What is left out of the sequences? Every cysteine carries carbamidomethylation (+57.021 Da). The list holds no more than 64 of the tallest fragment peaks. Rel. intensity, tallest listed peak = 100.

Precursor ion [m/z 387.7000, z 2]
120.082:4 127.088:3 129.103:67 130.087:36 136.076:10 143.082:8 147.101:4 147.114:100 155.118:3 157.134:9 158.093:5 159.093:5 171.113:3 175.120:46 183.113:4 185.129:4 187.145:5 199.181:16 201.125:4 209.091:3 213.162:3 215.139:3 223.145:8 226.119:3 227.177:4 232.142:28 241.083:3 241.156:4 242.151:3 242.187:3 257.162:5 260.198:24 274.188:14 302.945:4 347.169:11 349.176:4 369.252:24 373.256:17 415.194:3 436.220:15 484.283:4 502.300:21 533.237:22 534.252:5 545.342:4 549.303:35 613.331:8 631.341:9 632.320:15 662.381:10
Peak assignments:
- y1, 175.120
- y2, 232.142
- y3, 347.169
- y5, 632.320
- b2, 143.082
- b3, 242.151
- y1-NH3, 158.093
- immonium W, 159.093
Peptide call: AAVWN(deam)GR
Assignment confidence: firm, 98%
Theoretical neutral mass: 773.3820 Da
Error: +4.4 ppm
Share of listed intensity explained: 19%
Backbone bonds with an ion: 5 of 6
Order not shown by the fragments: none

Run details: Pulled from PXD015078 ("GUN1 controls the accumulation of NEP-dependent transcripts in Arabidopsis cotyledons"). The sample derives from Arabidopsis thaliana. The proteins had been digested by trypsin. Instrument of acquisition: Q Exactive.